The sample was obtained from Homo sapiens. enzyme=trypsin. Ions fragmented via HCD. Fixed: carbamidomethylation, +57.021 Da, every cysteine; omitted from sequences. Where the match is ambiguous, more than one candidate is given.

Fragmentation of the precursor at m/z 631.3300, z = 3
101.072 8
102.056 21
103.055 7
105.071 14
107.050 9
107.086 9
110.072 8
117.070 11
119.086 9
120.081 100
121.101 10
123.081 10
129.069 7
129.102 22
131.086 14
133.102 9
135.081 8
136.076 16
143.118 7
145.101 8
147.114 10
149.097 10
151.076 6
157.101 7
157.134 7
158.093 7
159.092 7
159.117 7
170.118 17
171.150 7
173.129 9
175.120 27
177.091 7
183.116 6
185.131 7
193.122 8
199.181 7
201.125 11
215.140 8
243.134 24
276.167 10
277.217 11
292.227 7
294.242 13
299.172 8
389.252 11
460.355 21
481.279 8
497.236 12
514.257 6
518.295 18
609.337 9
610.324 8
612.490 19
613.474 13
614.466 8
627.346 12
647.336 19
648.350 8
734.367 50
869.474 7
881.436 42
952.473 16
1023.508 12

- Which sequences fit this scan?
  QSIQGILEAAFSEELTR, probability 99%

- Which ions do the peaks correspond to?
  120.081: immonium F
734.367: y6
881.436: y7
175.120: y1
243.134: int(LE)
102.056: immonium E
647.336: y5
518.295: y4
952.473: y8
627.346: b6
497.236: b5-NH3
1023.508: y9
201.125: int(SI)
389.252: y3
276.167: y2
609.337: b6-H2O
173.129: int(SI-CO)
215.140: int(LT)
101.072: a1
610.324: b6-NH3
299.172: int(IQG)
158.093: y1-NH3
869.474: b8
514.257: b5

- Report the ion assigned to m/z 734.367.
  m/z 734.367 is identified as y6, representing the last 6 residues (SEELTR), charge 1+.

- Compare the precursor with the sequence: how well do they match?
  Computed m/z 631.3302, giving -0.3 ppm error.

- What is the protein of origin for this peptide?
  C3a anaphylatoxin chemotactic receptor (C3AR1, Q16581), residues 448 to 464.